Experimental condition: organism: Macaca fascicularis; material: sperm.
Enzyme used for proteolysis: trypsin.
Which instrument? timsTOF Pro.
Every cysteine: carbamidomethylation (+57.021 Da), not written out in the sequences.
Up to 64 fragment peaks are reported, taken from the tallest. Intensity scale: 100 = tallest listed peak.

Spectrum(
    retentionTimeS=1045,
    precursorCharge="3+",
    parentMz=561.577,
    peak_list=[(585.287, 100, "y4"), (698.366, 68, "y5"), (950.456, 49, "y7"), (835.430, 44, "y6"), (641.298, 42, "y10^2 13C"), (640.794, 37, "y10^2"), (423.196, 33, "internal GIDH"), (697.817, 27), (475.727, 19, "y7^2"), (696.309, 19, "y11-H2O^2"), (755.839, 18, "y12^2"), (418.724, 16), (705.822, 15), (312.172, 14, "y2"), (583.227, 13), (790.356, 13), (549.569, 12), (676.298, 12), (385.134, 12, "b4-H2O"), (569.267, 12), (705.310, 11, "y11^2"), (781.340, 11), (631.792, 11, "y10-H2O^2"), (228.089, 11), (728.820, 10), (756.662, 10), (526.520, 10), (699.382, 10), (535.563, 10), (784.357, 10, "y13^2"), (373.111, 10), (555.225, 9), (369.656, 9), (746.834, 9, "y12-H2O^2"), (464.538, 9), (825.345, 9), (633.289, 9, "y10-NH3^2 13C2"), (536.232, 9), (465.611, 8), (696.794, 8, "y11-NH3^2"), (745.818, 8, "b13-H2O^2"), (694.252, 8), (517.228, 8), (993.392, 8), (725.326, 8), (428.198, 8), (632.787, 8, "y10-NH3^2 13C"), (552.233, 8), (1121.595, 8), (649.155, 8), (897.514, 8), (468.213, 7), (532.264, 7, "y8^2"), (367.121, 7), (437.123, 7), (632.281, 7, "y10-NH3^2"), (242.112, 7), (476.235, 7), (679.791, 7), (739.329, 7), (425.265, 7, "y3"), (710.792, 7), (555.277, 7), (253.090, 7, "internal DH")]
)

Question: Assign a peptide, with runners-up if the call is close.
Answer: DGTECGIDHICIHR
Assignment confidence: confident, 99%

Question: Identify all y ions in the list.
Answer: y2, y3, y4, y5, y6, y7, y8, y10, y11, y12 and y13.

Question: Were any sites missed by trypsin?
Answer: No missed sites.

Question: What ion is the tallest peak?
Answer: For m/z 585.287, the assignment is y4: the last 4 residues (CIHR), charge 1+.